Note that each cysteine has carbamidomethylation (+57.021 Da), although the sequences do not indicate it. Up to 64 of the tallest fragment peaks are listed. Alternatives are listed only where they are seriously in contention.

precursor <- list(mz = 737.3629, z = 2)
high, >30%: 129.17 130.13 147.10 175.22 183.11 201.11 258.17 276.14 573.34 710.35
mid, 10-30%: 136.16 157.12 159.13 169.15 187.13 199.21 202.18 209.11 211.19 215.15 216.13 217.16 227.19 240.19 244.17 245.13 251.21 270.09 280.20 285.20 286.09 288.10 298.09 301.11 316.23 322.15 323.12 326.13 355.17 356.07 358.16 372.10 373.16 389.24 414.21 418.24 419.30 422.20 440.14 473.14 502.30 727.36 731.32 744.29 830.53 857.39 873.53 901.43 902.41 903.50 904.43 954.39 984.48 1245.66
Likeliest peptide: EVDEQYHALLEK
Reliability: 0.99
Not ruled out: nothing close
PTMs: none
Calculated monoisotopic mass: 1472.7147 Da
Mass error: -2.4 ppm
Cleavages seen: 9 of 11
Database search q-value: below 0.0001
Protein: Cerebellar degeneration-related protein 2-like (CDR2L, Q86X02)
Protein's organism: Homo sapiens
Neutral mass: 1472.711 Da
Labelled peaks:
  129.17 y1-H2O
  136.16 imm. Y
  147.10 y1
  201.11 a2
  258.17 y2-H2O
  276.14 y2
  316.23 a3
  326.13 b3-H2O
  389.24 y3
  473.14 b4
  502.30 y4
  573.34 y5
  710.35 y6
  873.53 y7
  901.43 b7
  954.39 b8-H2O
  984.48 y8-NH3
  1245.66 y10

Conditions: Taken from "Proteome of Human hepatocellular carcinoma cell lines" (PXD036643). The sample under study is from Homo sapiens. Conditions of this sample: run type: fraction series; strain: HCCLM3; material: cultured cells; health: hepatocellular carcinoma; medium: DMEM with 10% fetal bovine serum; extract: whole-cell lysate tryptic peptides, high-pH reversed-phase fractionated; fraction: 1. Digested with trypsin. The measurements used Q Exactive HF as the mass spectrometer and HCD for fragmentation. Fragment masses are of low resolution, good to about 0.5 m/z.